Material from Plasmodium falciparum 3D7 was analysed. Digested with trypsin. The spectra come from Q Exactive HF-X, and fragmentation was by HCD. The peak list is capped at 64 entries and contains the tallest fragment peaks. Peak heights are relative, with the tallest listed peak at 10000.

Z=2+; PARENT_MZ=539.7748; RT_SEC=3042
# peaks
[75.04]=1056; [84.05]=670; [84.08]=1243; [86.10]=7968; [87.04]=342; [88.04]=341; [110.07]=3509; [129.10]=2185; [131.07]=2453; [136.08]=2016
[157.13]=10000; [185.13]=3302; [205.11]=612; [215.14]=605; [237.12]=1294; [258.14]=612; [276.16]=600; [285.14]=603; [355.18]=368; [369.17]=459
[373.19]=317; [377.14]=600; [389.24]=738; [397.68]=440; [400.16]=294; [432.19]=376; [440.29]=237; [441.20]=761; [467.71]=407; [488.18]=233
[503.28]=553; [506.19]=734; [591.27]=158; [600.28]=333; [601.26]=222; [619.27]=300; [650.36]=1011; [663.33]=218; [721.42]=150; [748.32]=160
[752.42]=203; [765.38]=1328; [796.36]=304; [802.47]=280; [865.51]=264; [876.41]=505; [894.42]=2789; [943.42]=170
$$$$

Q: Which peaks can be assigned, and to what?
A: y2 (276.16) | y3 (389.24) | y4 (503.28) | y5 (650.36) | y6 (765.38) | y7 (894.42) | b2 (185.13) | y1-18 (129.10) | y2-18 (258.14) | y7-18 (876.41) | a2 (157.13) | DFN internal (377.14) | EDFN internal (506.19) | Imm-E-18 (84.05) | Imm-K-17 (84.08) | Imm-L/I (86.10) | Imm-D (88.04)

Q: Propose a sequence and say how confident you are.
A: {"ALEDFNIEK": "high"}

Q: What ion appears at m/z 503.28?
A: m/z 503.28, ion y4, the last 4 residues (NIEK), charge 1+.

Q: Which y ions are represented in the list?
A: y2, y3, y4, y5, y6 and y7.

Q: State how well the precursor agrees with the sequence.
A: Error in ppm: +0.7 (calculated m/z 539.7744).

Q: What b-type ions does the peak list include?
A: b2.